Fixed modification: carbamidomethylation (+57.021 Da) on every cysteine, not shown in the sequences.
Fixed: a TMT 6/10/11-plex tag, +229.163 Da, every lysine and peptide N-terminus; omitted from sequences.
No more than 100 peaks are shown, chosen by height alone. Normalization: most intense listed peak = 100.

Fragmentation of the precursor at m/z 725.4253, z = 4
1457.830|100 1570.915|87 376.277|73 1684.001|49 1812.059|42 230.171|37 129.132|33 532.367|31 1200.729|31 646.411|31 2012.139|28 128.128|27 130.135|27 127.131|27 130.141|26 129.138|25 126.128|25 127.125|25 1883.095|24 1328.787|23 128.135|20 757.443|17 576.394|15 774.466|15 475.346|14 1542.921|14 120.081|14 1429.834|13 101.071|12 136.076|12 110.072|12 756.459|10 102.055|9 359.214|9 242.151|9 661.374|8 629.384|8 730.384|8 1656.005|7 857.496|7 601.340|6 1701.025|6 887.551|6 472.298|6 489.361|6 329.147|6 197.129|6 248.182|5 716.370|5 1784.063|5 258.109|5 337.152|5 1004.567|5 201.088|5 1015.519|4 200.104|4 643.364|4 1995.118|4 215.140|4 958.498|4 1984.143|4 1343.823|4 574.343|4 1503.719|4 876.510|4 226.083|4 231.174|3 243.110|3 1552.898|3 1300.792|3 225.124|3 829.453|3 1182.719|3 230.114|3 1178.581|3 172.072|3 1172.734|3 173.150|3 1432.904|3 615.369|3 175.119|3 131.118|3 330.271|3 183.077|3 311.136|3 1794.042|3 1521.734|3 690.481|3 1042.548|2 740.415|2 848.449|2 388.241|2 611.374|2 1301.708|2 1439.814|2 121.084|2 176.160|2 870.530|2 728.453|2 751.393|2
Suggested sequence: EIEELKQELIQAEIQNGVK
Reliability: almost certain
Mods: only the fixed ones
Theoretical neutral mass: 2897.6682 Da
Precursor error: +1.3 ppm
Cleavages seen: 17 of 18
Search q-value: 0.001
From protein: Aminoacyl tRNA synthase complex-interacting multifunctional protein 1 (AIMP1, Q12904)
Species: Homo sapiens
Measured neutral mass: 2897.672 Da
Order taken from the database: L5-K6
Fragment ions: 101.07 Imm-Q, 102.06 Imm-E, 126.13 reporter ion, 127.13 reporter ion, 127.13 reporter ion, 128.13 reporter ion, 128.14 reporter ion, 129.13 reporter ion, 129.14 reporter ion, 130.14 reporter ion, 130.14 reporter ion, 172.07 NG internal, 183.08 AE-H2O internal, 200.10 QA internal, 201.09 AE internal, 230.11 QE-CO internal, 230.17 whole tag, 231.17 whole tag isotope, 242.15 IQ internal, 243.11 QN internal, 258.11 QE internal, 311.14 QAE-H2O internal, 329.15 QAE internal, 359.21 b1, 376.28 y1, 472.30 b2, 475.35 y2, 532.37 y3, 601.34 b3, 615.37 KQE internal, 629.38 y4-NH3, 646.41 y4, 728.45 ELKQ internal, 730.38 b4, 757.44 y5-NH3, 774.47 y5, 870.53 y6-NH3, 887.55 y6, 1172.73 a6, 1182.72 b6-H2O, 1200.73 b6, 1300.79 a7, 1328.79 b7, 1429.83 a8, 1439.81 b8-H2O, 1457.83 b8, 1542.92 a9, 1552.90 b9-H2O, 1570.92 b9, 1656.01 a10, 1684.00 b10, 1784.06 a11, 1794.04 b11-H2O, 1812.06 b11, 1883.10 b12, 1984.14 a13, 1995.12 b13-NH3, 2012.14 b13

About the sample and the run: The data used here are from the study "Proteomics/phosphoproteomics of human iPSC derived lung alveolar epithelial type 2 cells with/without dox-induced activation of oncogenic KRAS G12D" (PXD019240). The sample originates from Homo sapiens. Experimental condition: strain: iPSC line with NKX2-1 GFP and SFTPC tdTomato reporters; material: iPSC-derived alveolar epithelial type 2 cells; genotype: doxycycline-inducible KRAS G12D in AAVS1; extract: whole proteome; tmt mix: doxycycline vs vehicle. Digested with trypsin. Measured on Q Exactive HF-X. Processing: isotope clusters collapsed and converted to charge 1; other peaks left as measured.